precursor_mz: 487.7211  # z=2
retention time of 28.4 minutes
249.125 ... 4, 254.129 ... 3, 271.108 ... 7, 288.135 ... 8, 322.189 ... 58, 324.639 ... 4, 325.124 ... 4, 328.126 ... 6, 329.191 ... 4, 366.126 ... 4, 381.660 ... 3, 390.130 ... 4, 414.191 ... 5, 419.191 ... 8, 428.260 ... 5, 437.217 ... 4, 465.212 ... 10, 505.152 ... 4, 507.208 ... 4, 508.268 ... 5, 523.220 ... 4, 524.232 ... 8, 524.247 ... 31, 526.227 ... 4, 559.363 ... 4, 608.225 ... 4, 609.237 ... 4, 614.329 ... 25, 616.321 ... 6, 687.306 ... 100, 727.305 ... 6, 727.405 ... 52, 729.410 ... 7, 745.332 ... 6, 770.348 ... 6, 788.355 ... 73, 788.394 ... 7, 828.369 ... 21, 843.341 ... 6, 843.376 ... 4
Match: WTYSDFR - confident, 99%
PTMs: none; Theoretical neutral mass: 973.4294 Da; Species: Caulobacter vibrioides; Precursor neutral mass: 973.428 Da; Termini: one end was not made by the enzyme; Order not fixed by the main ion series: F6-R7
Peaks accounted for: 288.135 is b2+; 322.189 is y2+; 437.217 is y3+; 524.247 is y4+; 687.306 is y5+; 770.348 is y6-H2O+; 788.355 is y6+

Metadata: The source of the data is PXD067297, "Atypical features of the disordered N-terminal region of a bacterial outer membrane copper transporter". The specimen is from Caulobacter vibrioides NA1000. Sample details: strain: NA1000; medium: PYE. Peptides were produced with trypsin as the protease. The data come from timsTOF Pro.